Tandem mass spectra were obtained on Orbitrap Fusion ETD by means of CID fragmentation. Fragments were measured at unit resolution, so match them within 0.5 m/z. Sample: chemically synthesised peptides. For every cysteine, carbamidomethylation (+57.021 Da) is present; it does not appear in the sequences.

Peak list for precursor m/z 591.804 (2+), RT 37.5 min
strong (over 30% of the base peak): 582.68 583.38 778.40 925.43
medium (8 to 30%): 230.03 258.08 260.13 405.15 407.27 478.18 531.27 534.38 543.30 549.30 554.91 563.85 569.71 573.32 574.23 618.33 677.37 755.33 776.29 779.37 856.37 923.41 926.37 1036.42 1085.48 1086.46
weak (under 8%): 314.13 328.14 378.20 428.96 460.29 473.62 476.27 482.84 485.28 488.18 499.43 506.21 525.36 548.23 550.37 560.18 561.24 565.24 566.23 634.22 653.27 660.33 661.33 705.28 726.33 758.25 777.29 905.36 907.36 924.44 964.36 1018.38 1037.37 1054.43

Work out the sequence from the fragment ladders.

From precursor m/z 591.804 and charge 2+, the neutral mass comes to 1181.593 Da.

Start at 19.018 (water plus a proton) and follow the y series from the C-terminus:
y2 260.13: +241.11 = possibly K/Q + L/I (order not shown)
y3 407.27: +147.14 = F
y5 549.30: +142.03 = maybe A + A
y6 677.37: +128.07 = K/Q
y7 778.40: +101.03 = T
y8 925.43: +147.03 = F
y9 1085.48: +160.05 = C(+57.02)
The last y ion falls 97.12 short of MH+, which corresponds to P

b series, reading in from the N-terminus, initial value a proton (1.007):
b2 258.08: +257.07 = possibly A + W, or C(+57.02) + P, or E + K/Q, or R + T (order not shown)
b3 405.15: +147.07 = F
b4 506.21: +101.06 = T
b5 634.22: +128.01 = K/Q
b6 705.28: +71.06 = A
b7 776.29: +71.01 = A
b8 923.41: +147.12 = F
b9 1036.42: +113.01 = L/I
What remains between the final b ion and the whole peptide (MH+, less water)? 128.17 = K/Q

The matched peptide is PCFTQAAFLK, calculated mass 1181.590 Da. The mass differences alone cannot distinguish L from I or K from Q.

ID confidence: very high
Assignments: y2 260.13 | y3 407.27 | y5 549.30 | y6 677.37 | y7 778.40 | y8 925.43 | y9 1085.48 | y9++ 543.30 | b2 258.08 | b3 405.15 | b4 506.21 | b5 634.22 | b6 705.28 | b7 776.29 | b8 923.41 | b9 1036.42 | y4-H2O 460.29 | y5-H2O 531.27 | y6-NH3 660.33 | y9-H2O++ 534.38 | b4-H2O 488.18 | b7-H2O 758.25 | b8-H2O 905.36 | b9-H2O 1018.38 | a2 230.03 | y4 or a4 478.18 | precursor-H2O++ 582.68 | y5 isotope 550.37 | b7 isotope 777.29 | y7 isotope 779.37 | b8 isotope 924.44 | y8 isotope 926.37 | b9 isotope 1037.37 | y9 isotope 1086.46